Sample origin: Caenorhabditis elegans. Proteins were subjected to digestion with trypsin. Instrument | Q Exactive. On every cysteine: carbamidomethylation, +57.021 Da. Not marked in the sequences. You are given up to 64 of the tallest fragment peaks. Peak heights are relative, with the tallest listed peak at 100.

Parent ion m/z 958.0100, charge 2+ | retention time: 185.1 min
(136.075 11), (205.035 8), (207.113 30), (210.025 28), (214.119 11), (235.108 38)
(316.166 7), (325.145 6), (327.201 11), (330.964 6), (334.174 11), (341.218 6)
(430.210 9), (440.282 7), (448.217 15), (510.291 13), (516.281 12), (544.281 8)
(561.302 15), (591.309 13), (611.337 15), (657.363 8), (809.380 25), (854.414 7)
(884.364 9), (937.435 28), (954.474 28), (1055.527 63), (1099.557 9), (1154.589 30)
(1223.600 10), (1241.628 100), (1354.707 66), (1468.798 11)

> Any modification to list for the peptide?
No modification to report.

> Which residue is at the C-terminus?
The residue is lysine (K).

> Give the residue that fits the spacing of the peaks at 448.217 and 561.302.
Subtraction gives 113.085, which matches the residue mass of leucine or isoleucine (L/I) (113.084).

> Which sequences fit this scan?
SFVNLLSVTDDITSLYK
Match probability: 99%

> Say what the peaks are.
1241.628 -> y11; 1354.707 -> y12; 1055.527 -> y9; 235.108 -> b2; 207.113 -> a2; 1154.589 -> y10; 954.474 -> y8; 448.217 -> b4; 611.337 -> y5; 561.302 -> b5; 510.291 -> y4; 334.174 -> b3; 136.075 -> Y immonium; 327.201 -> int(VNL); 214.119 -> int(VN); 1223.600 -> y11-18; 430.210 -> b4-18; 544.281 -> b5-17; 657.363 -> b6-17; 316.166 -> b3-18; 341.218 -> int(NLL)